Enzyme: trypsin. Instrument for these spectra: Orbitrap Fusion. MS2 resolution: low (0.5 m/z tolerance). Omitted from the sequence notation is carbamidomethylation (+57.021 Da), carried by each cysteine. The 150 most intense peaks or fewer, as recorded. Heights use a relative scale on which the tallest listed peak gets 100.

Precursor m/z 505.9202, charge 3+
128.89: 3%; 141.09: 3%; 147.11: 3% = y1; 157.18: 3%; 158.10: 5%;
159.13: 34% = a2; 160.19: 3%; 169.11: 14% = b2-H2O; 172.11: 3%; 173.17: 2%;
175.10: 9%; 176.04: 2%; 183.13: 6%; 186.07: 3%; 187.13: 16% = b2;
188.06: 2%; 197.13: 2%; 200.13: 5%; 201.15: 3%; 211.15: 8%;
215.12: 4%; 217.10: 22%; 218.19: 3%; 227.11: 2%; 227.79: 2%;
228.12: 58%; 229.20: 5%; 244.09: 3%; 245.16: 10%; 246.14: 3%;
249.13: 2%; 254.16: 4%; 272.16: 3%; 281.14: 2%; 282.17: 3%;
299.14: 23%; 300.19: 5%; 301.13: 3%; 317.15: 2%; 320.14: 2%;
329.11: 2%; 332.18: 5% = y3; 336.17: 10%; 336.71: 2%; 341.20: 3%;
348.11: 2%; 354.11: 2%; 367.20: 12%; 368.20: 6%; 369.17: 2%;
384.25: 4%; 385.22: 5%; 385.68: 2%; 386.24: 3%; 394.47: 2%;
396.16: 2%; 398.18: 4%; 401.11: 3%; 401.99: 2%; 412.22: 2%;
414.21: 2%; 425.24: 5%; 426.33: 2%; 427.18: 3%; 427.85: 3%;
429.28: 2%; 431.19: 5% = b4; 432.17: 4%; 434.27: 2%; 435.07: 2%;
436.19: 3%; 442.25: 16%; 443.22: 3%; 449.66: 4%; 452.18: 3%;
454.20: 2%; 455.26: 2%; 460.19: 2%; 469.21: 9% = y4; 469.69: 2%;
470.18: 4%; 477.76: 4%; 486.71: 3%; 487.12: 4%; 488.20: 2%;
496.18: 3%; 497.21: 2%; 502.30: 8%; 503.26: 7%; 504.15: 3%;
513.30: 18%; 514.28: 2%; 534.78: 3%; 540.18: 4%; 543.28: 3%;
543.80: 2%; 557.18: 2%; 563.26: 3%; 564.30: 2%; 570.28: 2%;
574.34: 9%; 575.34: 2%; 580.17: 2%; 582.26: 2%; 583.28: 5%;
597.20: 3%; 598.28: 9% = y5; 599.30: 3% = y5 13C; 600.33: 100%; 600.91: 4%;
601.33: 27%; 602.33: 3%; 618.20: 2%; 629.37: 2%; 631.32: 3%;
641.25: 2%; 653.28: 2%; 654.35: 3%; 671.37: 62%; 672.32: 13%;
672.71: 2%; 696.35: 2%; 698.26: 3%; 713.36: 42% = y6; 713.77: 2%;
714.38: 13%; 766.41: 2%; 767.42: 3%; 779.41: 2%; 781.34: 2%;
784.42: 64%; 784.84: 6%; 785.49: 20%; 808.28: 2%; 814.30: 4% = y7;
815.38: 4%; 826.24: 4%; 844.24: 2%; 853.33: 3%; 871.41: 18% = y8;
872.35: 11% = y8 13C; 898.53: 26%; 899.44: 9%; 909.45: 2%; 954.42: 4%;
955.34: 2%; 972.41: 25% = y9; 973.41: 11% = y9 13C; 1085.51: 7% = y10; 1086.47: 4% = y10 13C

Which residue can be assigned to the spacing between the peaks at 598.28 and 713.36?
The residue mass of aspartate (D) is 115.03, which matches the gap of 115.08.

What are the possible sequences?
SVLMITGTDEHGQK 99%